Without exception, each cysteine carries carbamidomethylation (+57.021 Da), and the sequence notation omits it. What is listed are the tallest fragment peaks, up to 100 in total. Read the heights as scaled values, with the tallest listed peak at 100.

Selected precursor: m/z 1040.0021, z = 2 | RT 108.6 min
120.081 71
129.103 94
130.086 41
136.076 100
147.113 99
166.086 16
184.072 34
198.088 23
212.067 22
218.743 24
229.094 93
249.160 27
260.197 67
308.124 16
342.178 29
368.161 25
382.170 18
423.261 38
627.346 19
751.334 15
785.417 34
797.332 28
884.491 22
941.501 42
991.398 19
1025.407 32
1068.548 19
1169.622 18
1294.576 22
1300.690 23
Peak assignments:
* 147.113 = y1 +K
* 260.197 = y2 +L
* 423.261 = y3 +Y
* 627.346 = y5 +GF
* 785.417 = y7 +GT
* 884.491 = y8 +V
* 941.501 = y9 +G
* 1169.622 = y11 +DI
* 229.094 = b2 +NN
* 342.178 = b3 +L
* 1025.407 = b9
* 1294.576 = b12 +IGV
* 129.103 = y1-H2O
* 130.086 = y1-NH3
* 212.067 = b2-NH3
* 382.170 = b4-NH3
* 368.161 = internal GFY
* 120.081 = F immonium
* 136.076 = Y immonium
Proposed peptides:
#1 NNLGENHMDIGVGTGFYLK [firm]
Formula: C91H139N25O29S | Precursor error: +0.3 ppm | Explained intensity: 78% | Organism: Proteus mirabilis | Precursor neutral mass: 2077.990 Da | Stretches of unproven order: G4-M8, G13-T14, G15-F16

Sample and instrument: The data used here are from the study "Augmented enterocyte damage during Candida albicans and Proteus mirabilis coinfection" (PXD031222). Species listed for the study: Candida albicans and Proteus mirabilis HI4320. Sample conditions: strain: HI4320; medium: KBM cell culture medium; treatment: none (unconditioned medium); time: 5 h. The enzyme used for digestion was trypsin. Measurements were performed with Q Exactive HF as the instrument.